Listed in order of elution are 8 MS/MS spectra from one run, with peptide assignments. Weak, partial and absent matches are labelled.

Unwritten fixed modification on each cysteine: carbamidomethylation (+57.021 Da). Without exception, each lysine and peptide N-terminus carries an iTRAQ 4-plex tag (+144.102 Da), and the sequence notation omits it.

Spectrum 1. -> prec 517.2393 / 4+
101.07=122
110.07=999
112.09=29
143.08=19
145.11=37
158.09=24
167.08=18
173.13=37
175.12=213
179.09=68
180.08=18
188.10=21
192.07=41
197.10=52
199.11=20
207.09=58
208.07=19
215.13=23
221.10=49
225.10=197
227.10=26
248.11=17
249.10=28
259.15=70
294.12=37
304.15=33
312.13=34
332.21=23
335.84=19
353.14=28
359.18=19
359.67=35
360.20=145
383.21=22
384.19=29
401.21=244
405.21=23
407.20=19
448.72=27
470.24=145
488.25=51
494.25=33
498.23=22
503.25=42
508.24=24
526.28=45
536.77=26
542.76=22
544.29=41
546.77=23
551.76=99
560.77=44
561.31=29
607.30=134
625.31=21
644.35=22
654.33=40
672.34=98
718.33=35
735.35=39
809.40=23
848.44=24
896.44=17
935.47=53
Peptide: NTPSQHSHSIQHS(+79.97)PER
Confidence: 99%
Intensity explained: 82%
Bonds covered: 10 of 15
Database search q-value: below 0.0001
Organism: Mus musculus
Precursor neutral mass: 2064.928 Da
Fragment matches:
101.07 imm Q
110.07 imm H
112.09 imm R-NH3
145.11 whole tag
158.09 y1-NH3+
175.12 y1+
197.10 int HS-CO
199.11 int TP
207.09 int HS-H2O
225.10 int HS
227.10 int PE
259.15 b1+
294.12 int SHS-H2O
304.15 y5-H3PO4++
312.13 int SHS
332.21 a2+
353.14 y5++
360.20 b2+
383.21 y3-H2O+
384.19 y3-NH3+
401.21 y3+
405.21 b6++
448.72 b7++
470.24 y4-H3PO4+
508.24 b8-H2O++
526.28 b4-H2O+
536.77 y9-H3PO4++
544.29 b4+
551.76 b9-H2O++
560.77 b9++
607.30 y5-H3PO4+
644.35 a5+
654.33 b5-H2O+
672.34 b5+
735.35 y6-H3PO4+
809.40 b6+
848.44 y7-H3PO4+
896.44 b7+
935.47 y8-H3PO4+

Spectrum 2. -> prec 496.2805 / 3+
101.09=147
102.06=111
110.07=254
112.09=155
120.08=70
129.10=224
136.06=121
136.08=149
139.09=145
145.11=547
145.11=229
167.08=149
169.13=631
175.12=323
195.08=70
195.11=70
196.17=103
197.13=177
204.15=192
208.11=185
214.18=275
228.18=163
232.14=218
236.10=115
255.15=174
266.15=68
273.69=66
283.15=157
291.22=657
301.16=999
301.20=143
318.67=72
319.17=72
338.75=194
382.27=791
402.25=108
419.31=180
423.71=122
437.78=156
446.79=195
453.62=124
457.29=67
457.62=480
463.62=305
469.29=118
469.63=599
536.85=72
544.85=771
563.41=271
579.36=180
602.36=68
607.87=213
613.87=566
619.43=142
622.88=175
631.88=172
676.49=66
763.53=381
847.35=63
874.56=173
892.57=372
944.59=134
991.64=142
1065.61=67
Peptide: SS(+79.97)PVESLKK
Confidence: 99%
Intensity explained: 52%
Bonds covered: 8 of 8
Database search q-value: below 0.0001
Organism: Mus musculus
Precursor neutral mass: 1485.820 Da
Fragment matches:
102.06 imm E
145.11 whole tag
169.13 int PV-CO
197.13 int PV
204.15 a1+
232.14 b1+
273.69 y2-NH3++
291.22 y1+
301.16 b2-H3PO4+
338.75 y3++
382.27 y4++
437.78 y5-H2O++
446.79 y5++
463.62 prec-H3PO4+++
544.85 y7++
563.41 y2+
579.36 y8-H3PO4++
602.36 int ESLK
676.49 y3+
763.53 y4+
874.56 y5-H2O+
892.57 y5+
991.64 y6+

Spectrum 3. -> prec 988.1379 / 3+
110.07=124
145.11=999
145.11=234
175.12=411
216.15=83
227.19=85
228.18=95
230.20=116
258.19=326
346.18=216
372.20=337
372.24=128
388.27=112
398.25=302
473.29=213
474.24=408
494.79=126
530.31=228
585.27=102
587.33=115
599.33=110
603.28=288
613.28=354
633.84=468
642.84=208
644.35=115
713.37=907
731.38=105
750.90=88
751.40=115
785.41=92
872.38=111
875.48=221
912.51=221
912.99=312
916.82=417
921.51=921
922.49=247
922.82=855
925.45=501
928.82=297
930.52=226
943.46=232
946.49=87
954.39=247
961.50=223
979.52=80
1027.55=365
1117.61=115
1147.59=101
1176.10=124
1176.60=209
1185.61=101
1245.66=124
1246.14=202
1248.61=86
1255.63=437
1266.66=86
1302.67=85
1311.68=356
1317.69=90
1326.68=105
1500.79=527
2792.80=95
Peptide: LGTGGGGS(+79.97)PDKS(+79.97)PSAQELKEQGNR
Confidence: 98%
Intensity explained: 52%
Bonds covered: 14 of 23
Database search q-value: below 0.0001
Organism: Mus musculus
Precursor neutral mass: 2961.392 Da
Fragment matches:
145.11 whole tag
175.12 y1+
230.20 a1+
258.19 b1+
346.18 y3+
388.27 a3+
398.25 b3-H2O+
473.29 b4+
474.24 y4+
494.79 y7++
530.31 b5+
585.27 y5-H2O+
587.33 b6+
599.33 b11-H3PO4++
603.28 y5+
644.35 b7+
713.37 b8-H3PO4+
750.90 y12++
751.40 y12++ M+1
785.41 y13-H3PO4++
875.48 y6+
921.51 y14-H3PO4++
925.45 b10-H3PO4+
961.50 y14-H2O++
1027.55 y16-H3PO4++
1117.61 y8+
1245.66 y9+
1500.79 y12+

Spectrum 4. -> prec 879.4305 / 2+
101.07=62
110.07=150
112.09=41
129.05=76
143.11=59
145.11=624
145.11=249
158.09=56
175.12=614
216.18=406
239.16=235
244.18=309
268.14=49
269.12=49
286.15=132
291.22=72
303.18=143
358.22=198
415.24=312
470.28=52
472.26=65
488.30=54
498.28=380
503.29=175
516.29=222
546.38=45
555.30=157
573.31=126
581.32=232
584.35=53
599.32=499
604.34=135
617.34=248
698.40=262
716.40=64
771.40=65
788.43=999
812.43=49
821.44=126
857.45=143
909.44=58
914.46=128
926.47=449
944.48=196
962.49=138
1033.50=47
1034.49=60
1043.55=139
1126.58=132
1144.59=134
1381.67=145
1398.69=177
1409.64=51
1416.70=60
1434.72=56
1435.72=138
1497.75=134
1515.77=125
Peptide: VNGTTVSS(+79.97)PSTSLQR
Confidence: 98%
Intensity explained: 64%
Bonds covered: 11 of 14
Organism: Mus musculus
Precursor neutral mass: 1756.846 Da
Fragment matches:
101.07 imm Q
112.09 imm R-NH3
145.11 whole tag
158.09 y1-NH3+
175.12 y1+
216.18 a1+
244.18 b1+
286.15 y2-NH3+
303.18 y2+
358.22 b2+
415.24 b3+
488.30 a4+
498.28 b4-H2O+
503.29 y4+
516.29 b4+
599.32 b5-H2O+
604.34 y5+
617.34 b5+
698.40 b6-H2O+
716.40 b6+
771.40 y7-NH3+
788.43 y7+
857.45 y8-H3PO4+
944.48 y9-H3PO4+
1043.55 y10-H3PO4+
1144.59 y11-H3PO4+
1416.70 y14-H3PO4+

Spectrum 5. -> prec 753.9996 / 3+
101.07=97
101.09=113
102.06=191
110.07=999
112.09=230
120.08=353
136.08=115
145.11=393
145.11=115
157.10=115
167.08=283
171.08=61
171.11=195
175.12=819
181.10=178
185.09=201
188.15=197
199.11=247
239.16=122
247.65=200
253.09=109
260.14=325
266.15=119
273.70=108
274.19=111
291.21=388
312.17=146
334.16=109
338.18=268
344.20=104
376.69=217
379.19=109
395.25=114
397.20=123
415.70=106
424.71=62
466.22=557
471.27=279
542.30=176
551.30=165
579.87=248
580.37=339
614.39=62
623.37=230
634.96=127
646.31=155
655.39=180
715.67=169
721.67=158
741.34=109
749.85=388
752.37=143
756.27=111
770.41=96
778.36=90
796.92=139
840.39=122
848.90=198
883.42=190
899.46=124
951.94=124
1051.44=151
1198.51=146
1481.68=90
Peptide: DHS(+79.97)PTPSVFNSDEERYR
Confidence: 98%
Intensity explained: 62%
Bonds covered: 9 of 16
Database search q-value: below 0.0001
Organism: Mus musculus
Precursor neutral mass: 2258.977 Da
Fragment matches:
102.06 imm E
110.07 imm H
112.09 imm R-NH3
120.08 imm F
136.08 imm Y
145.11 whole tag
157.10 int PS-CO
167.08 int PS-H2O
171.11 int PT-CO
175.12 y1+
181.10 int PT-H2O
185.09 int PS
199.11 int PT
247.65 y3++
260.14 b1+
312.17 y4++
338.18 y2+
376.69 y5++
379.19 b2-H2O+
397.20 b2+
424.71 b7-H3PO4++
466.22 b3-H3PO4+
741.34 y12-NH3++
749.85 y12++
752.37 y5+
840.39 y14-NH3++
848.90 y14++
883.42 y15-H3PO4++
951.94 y16-H3PO4++
1051.44 y8-NH3+
1198.51 y9-NH3+

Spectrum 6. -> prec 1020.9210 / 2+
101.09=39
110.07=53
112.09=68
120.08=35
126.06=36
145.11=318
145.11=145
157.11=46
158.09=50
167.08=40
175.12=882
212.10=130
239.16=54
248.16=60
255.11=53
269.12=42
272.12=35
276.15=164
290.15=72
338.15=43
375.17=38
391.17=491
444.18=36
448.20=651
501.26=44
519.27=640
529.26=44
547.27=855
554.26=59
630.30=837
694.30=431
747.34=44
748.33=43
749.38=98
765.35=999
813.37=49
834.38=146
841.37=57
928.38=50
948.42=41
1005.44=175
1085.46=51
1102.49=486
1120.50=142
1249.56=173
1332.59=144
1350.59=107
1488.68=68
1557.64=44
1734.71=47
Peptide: MDGVT(+79.97)AATM(+15.99)RS(+79.97)EGAAPR
Confidence: 50%
Runners-up: MDGVT(+79.97)AAT(+79.97)M(+15.99)RSEGAAPR (20%); MDGVTAAT(+79.97)M(+15.99)RS(+79.97)EGAAPR (20%)
Localization is not certain.
Organism: Mus musculus
Precursor neutral mass: 2039.827 Da
Fragment matches under the best match:
112.09 imm R-NH3
145.11 whole tag
157.11 y1-H2O+
158.09 y1-NH3+
175.12 y1+
248.16 a1+
272.12 int DGV
276.15 b1+
391.17 b2+
448.20 b3+
519.27 a4+
529.26 b4-H2O+
547.27 b4+
630.30 b5-H3PO4+

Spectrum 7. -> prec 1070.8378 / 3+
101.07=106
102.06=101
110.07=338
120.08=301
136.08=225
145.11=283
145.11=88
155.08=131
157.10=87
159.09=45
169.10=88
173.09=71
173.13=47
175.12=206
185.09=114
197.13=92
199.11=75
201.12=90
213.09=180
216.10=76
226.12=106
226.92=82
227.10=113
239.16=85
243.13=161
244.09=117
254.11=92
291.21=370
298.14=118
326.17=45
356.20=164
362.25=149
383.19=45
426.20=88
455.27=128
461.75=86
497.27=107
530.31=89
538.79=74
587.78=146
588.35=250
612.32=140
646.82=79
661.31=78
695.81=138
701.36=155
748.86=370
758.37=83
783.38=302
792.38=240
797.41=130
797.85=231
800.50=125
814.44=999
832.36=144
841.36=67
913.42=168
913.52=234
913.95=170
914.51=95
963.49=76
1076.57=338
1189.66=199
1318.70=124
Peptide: AAS(+79.97)VRQNS(+79.97)ATESADSIEIYVPEAQTRL
Confidence: 55%
Runners-up: AAS(+79.97)VRQNSAT(+79.97)ESADSIEIYVPEAQTRL (25%)
Localization is not certain.
Organism: Mus musculus
Precursor neutral mass: 3209.492 Da
Fragment matches under the best match:
101.07 imm Q
102.06 imm E
136.08 imm Y
145.11 whole tag
298.14 int PEA
326.17 int VPE
356.20 b3-H3PO4+
426.20 int PEAQ
455.27 b4-H3PO4+
538.79 y9++
588.35 y5+
661.31 b11-H3PO4++
797.41 y7-NH3+
797.85 b14-H3PO4++
814.44 y7+
841.36 b15-H3PO4++
1076.57 y9+
1189.66 y10+
1318.70 y11+

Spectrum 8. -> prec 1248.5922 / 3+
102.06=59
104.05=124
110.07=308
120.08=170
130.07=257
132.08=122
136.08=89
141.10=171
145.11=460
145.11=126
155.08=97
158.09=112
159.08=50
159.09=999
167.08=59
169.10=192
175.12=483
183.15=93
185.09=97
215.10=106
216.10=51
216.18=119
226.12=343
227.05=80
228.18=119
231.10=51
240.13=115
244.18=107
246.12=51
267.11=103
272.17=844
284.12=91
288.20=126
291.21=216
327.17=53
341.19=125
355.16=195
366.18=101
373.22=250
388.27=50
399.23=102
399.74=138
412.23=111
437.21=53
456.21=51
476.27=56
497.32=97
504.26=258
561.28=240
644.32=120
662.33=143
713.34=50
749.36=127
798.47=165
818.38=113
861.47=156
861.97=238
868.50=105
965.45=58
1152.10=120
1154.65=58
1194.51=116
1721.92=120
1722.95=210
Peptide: VEMGTSSQNDVDMSWIPQETLNQINKAS(+79.97)PR
Confidence: 90%
Intensity explained: 62%
Bonds covered: 8 of 29
Organism: Mus musculus
Precursor neutral mass: 3742.755 Da
Fragment matches:
102.06 imm E
104.05 imm M
145.11 whole tag
158.09 y1-NH3+
159.08 int GT
159.09 imm W
175.12 y1+
215.10 int DV
216.10 int SQ
216.18 a1+
226.12 int PQ
231.10 int ET
244.18 b1+
272.17 y2+
341.19 y3-H3PO4+
355.16 int PQE
373.22 b2+
399.74 y6-H3PO4++
412.23 y4-H3PO4+
456.21 int PQET
476.27 a3+
504.26 b3+
561.28 b4+
644.32 b5-H2O+
662.33 b5+
749.36 b6+
798.47 y6-H3PO4+
818.38 b7-H2O+
861.47 y14-H3PO4++
861.97 y14-H3PO4++ M+1

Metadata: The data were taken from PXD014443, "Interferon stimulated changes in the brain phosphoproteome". organism=Mus musculus. Urea/thiourea lysis, reduction/alkylation, trypsin digestion, 4-plex iTRAQ labelling, phosphopeptide enrichment into single, multi and non-phosphorylated pools, offline HILIC fractionation (10 fractions), DDA on Q Exactive Plus. Recorded for this sample: material: primary astrocytes; extract: singly phosphorylated peptides; fraction: 2. Enzyme used for proteolysis: trypsin.